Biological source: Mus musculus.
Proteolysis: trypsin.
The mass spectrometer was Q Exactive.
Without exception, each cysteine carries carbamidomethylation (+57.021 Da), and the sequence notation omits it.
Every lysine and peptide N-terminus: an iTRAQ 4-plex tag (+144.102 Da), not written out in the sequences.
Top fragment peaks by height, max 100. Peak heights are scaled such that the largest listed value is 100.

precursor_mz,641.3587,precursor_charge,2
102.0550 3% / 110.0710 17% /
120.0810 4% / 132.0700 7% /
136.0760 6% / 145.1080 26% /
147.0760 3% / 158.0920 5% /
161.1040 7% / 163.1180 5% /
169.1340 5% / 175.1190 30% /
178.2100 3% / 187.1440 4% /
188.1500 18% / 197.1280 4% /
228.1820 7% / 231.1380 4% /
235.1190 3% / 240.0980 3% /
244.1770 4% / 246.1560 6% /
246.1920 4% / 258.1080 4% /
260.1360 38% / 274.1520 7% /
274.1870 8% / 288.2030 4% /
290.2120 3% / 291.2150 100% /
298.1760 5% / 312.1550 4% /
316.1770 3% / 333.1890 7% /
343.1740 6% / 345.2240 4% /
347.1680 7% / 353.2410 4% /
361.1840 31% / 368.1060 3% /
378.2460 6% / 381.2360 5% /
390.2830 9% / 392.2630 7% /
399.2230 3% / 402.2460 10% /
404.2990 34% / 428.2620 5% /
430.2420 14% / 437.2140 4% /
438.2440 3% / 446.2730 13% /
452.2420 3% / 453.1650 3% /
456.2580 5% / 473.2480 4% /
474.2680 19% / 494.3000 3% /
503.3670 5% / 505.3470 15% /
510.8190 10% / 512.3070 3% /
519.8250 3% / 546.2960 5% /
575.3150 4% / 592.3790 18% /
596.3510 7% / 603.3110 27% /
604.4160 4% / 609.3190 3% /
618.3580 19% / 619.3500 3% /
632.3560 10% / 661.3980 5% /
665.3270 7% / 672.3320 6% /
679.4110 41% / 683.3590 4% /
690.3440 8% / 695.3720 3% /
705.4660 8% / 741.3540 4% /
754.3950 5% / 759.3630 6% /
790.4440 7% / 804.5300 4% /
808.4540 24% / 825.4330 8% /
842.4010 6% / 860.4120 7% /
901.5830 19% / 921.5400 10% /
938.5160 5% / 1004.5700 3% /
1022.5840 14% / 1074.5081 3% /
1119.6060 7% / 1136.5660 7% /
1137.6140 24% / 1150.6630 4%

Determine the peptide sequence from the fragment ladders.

Since the precursor at m/z 641.3587 has charge 2+, its neutral mass is 1280.703 Da.

y series, read from the C-terminus, starting from water plus a proton (19.018):
y1 291.2150: +272.1972 = K(+144.10)
y2 404.2990: +113.0840 = L/I
y3 505.3470: +101.0480 = T
y4 592.3790: +87.0320 = S
y5 679.4110: +87.0320 = S
y6 808.4540: +129.0430 = E
y7 921.5400: +113.0860 = L/I
y8 1022.5840: +101.0440 = T
Last y -> MH+ (whole peptide): 259.13 = D with the terminal +144.10

b series, read from the N-terminus, beginning at a proton (1.007):
b1 260.1360: +259.1287 = D with the terminal +144.10
b2 361.1840: +101.0480 = T
b3 474.2680: +113.0840 = L/I
b4 603.3110: +129.0430 = E
b5 690.3440: +87.0330 = S

With a calculated mass of 1280.707 Da, DTLESSTLK is the matched peptide. Caveat: nothing in these steps tells L from I.

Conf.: 0.99
Interpreted peaks: 291.2150 -> y1, 404.2990 -> y2, 505.3470 -> y3, 592.3790 -> y4, 679.4110 -> y5, 808.4540 -> y6, 921.5400 -> y7, 1022.5840 -> y8, 260.1360 -> b1, 361.1840 -> b2, 474.2680 -> b3, 603.3110 -> b4, 690.3440 -> b5, 274.1870 -> y1-NH3, 661.3980 -> y5-H2O, 790.4440 -> y6-H2O, 1004.5700 -> y8-H2O, 343.1740 -> b2-H2O, 456.2580 -> b3-H2O, 672.3320 -> b5-H2O, 759.3630 -> b6-H2O, 860.4120 -> b7-H2O, 333.1890 -> a2, 446.2730 -> a3, 575.3150 -> a4, 632.3560 -> precursor-H2O^2, 102.0550 -> immonium E, 145.1080 -> whole tag